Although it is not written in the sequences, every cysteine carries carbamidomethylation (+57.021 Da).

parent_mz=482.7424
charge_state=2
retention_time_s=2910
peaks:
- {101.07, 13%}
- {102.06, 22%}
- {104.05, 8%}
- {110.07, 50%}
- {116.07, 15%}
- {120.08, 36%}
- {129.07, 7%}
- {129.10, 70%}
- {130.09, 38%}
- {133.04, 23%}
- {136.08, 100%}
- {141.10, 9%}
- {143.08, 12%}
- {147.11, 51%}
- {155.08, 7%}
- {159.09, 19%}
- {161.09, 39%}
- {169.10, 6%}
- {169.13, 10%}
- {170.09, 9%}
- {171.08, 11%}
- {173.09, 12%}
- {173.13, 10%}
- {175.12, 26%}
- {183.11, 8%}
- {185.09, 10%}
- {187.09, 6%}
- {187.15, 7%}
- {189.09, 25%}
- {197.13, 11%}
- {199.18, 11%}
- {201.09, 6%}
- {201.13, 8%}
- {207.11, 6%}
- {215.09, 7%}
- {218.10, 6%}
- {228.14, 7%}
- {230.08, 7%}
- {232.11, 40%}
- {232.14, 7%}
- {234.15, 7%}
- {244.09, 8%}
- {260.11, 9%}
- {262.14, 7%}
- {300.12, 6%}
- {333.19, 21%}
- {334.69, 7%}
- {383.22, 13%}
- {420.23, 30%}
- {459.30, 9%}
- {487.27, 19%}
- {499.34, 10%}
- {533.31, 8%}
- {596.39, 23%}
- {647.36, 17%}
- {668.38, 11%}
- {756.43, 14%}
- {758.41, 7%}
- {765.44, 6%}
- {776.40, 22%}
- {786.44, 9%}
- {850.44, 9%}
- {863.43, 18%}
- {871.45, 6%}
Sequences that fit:
1) TSENISWK (very high, 99%)
Chemical formula: C42H65N11O15 | Theoretical neutral mass: 963.4662 Da | Bond coverage: 7 of 7 | Source protein: Microvitellogenin-like (A0A8R2DPG3) | Location: 144-151 | Organism: Bombyx mori | Neutral mass: 963.470 Da | Residues whose order the peaks leave open: none
Peak identities:
mz,ion
129.10,y(1)-18
147.11,y(1)
161.09,a(2)
130.09,y(1)-17
420.23,y(3)
189.09,b(2)
102.06,E immonium
776.40,y(6)
333.19,y(2)
159.09,W immonium
863.43,y(7)
647.36,y(5)
171.08,b(2)-18
533.31,y(4)
300.12,b(3)-18

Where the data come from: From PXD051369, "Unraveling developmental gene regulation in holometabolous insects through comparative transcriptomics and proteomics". The sample material stems from Bombyx mori. Experimental condition: material: whole animal; time: egg, freshly laid (white); stage: egg. Proteins were digested with trypsin. Instrument: Orbitrap Exploris 480; fragmentation: HCD.